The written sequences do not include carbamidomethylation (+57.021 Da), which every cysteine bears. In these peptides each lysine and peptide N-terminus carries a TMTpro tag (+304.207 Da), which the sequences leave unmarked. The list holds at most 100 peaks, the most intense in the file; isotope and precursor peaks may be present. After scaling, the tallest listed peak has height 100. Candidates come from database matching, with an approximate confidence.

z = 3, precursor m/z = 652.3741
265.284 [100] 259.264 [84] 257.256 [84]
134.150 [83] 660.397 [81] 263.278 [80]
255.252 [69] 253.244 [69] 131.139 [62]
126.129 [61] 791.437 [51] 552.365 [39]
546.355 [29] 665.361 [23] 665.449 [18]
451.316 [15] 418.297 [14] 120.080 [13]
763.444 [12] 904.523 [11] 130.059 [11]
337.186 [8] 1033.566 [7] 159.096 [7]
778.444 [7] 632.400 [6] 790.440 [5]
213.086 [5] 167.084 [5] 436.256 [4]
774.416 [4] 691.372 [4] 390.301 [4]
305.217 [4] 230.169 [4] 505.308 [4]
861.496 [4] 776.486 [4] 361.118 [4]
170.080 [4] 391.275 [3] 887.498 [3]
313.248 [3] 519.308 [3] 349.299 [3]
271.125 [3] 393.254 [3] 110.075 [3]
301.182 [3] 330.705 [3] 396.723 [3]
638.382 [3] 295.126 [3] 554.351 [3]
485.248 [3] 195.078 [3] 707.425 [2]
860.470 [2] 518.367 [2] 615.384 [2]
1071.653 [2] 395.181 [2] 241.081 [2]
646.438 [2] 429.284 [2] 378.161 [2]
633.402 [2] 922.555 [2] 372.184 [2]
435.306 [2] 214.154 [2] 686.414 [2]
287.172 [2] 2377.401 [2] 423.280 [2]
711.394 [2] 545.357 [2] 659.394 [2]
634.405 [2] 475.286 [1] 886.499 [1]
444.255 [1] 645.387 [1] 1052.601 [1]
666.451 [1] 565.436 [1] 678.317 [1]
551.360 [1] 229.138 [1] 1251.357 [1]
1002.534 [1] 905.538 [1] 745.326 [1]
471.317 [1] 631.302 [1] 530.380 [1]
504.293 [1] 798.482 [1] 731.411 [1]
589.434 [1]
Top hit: LQNMLEEQLTK, probability 99%
Modifications: only the fixed ones | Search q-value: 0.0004 | Neutral mass: 1954.100 Da | Order not fixed by the main ion series: E7-Q8
Interpreted peaks: 134.150 -> tag reporter, 660.397 -> b3, 131.139 -> tag reporter, 126.129 -> tag reporter, 791.437 -> b4, 552.365 -> y2, 546.355 -> b2, 665.449 -> y3, 451.316 -> y1, 418.297 -> b1, 763.444 -> a4, 904.523 -> b5, 1033.566 -> b6, 632.400 -> a3, 774.416 -> b4-17, 390.301 -> a1, 776.486 -> y4-17, 887.498 -> b5-17, 633.402 -> a3 iso1, 922.555 -> y5, 634.405 -> a3 iso2, 666.451 -> y3 iso1

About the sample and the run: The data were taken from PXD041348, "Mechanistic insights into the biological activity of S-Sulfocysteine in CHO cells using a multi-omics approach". Taxon: Cricetulus griseus. Sample conditions: run type: fraction series; strain: CHO-K1 GS; material: cells; extract: tryptic peptides, high pH reversed-phase fraction; fraction: fraction 3. Peptides were generated by digestion with trypsin. For these measurements the instrument was timsTOF Pro.